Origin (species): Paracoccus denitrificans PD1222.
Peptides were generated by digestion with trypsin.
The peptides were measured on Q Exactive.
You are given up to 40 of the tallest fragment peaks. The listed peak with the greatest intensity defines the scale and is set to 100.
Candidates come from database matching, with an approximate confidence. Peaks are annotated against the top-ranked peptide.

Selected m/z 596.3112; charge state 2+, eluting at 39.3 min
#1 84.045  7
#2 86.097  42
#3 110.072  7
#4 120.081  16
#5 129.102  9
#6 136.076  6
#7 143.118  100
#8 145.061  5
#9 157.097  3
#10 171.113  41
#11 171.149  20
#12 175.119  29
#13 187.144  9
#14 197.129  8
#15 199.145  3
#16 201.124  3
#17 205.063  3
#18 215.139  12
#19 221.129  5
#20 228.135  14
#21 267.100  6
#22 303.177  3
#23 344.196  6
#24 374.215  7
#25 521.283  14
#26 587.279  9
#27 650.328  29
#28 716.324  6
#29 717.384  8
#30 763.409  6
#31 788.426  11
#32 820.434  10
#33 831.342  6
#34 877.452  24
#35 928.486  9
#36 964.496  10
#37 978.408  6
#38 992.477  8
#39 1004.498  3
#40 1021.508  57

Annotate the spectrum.
E-H2O immonium 84.045
L/I immonium 86.097
F immonium 120.081
internal-VG-CO 129.102
a2 143.118
internal-GS 145.061
internal-VG 157.097
b2 171.113
y1 175.119
b3 228.135
y2 303.177
y3 374.215
y4 521.283
y5 650.328
y6 763.409
y7 820.434
y8 877.452
y10 1021.508

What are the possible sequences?
AVGSGGIEFAQR
Match probability: 99%

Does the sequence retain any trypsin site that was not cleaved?
None were missed.